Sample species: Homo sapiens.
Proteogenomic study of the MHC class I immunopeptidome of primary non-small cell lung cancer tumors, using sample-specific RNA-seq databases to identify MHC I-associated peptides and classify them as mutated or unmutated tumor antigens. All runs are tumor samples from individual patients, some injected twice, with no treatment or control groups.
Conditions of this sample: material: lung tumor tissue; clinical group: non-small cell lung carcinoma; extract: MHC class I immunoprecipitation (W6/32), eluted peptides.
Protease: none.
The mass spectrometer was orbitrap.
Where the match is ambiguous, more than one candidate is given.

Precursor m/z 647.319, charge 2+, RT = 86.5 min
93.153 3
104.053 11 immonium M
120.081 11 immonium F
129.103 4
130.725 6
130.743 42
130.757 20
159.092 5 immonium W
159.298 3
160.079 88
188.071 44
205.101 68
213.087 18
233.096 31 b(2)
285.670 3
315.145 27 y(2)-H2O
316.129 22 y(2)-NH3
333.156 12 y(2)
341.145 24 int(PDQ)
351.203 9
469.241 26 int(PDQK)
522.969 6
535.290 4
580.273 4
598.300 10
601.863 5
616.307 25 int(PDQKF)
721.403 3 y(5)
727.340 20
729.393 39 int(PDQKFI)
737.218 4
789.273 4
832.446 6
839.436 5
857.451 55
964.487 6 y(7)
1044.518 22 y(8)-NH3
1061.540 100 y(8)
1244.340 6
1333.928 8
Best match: MTPDQKFIQW
Certainty: confident, 99%
Modified residues: none
Monoisotopic mass: 1292.6223 Da
Cleavages seen: 4 of 9
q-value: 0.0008
Protein: Ral guanine nucleotide dissociation stimulator-like 1 (RGL1, Q9NZL6)
Measured neutral mass: 1292.623 Da
Order not fixed by the main ion series: M1-T2, D4-Q5, K6-I8, Q9-W10